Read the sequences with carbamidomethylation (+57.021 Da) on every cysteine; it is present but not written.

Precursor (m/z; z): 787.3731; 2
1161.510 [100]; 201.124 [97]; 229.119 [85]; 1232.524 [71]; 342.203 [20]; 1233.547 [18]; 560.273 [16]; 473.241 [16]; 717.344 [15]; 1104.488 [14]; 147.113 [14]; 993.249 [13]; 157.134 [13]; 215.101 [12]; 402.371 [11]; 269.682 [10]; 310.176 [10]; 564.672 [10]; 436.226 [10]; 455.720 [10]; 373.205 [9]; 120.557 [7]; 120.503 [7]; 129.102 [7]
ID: DIIAGSQDDVSYYK
Confidence: almost certain, 99%
Elemental formula: C69H104N16O26
Calculated mass: 1572.7308 Da
Share of listed intensity explained: 66%
Bonds covered: 8 of 13
Protein: Uncharacterized protein LOC113492127 isoform X1 (LOC113492127, A0A7E5VAF0)
Protein positions: 581-594
Protein's organism: Trichoplusia ni
Ions assigned:
| m/z | ion |
|---|---|
| 1161.510 | y10+ |
| 201.124 | a2+ |
| 229.119 | b2+ |
| 342.203 | b3+ |
| 560.273 | y4+ |
| 473.241 | y3+ |
| 1104.488 | y9+ |
| 147.113 | y1+ |
| 215.101 | internal DV |
| 310.176 | y2+ |
| 129.102 | y1-H2O+ |

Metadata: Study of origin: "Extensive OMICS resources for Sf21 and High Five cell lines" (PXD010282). The study's record names Spodoptera frugiperda and Trichoplusia ni. Conditions of this sample: strain: High Five; material: cells; extract: tryptic peptides, high pH reversed-phase prefractionated; method: MaxQuant Andromeda peak list, HCD FTMS. Proteolysis: trypsin. Charge deconvolution was applied to those fragments whose charge was readable.